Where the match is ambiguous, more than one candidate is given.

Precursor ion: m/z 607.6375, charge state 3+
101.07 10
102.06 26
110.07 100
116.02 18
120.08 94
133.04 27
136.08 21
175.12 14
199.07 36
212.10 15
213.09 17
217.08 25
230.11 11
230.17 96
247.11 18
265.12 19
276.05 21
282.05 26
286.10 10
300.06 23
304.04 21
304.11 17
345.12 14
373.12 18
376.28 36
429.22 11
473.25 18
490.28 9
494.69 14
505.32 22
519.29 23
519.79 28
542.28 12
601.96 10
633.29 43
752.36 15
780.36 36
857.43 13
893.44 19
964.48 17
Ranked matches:
- (tmt)-NEC(cam)FLAHK(tmt)DDN | firm, 98%
Mods: a TMT 6/10/11-plex tag on the N-terminus, carbamidomethylation on C3 and a TMT 6/10/11-plex tag on K8; Precursor error: -1.2 ppm; Share of listed intensity explained: 51%; Cleavages seen: 5 of 10; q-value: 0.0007; Taxon: Canis lupus; Neutral mass: 1819.891 Da; Specificity: one end was not made by the enzyme
Fragment ions: 857.43: y5 | 429.22: y5++ | 473.25: b2 | 633.29: b3 | 780.36: b4 | 893.44: b5 | 964.48: b6 | 752.36: a4 | 601.96: parent-NH3+++ | 102.06: imm. E | 110.07: imm. H | 120.08: imm. F | 133.04: imm. C(cam) | 230.17: cleaved tag

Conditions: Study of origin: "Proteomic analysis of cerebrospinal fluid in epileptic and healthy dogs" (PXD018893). Sample source (organism): Canis lupus familiaris. Experimental condition: material: cerebrospinal fluid. The digest was prepared with trypsin. The mass spectrometer used for acquisition was Q Exactive Plus.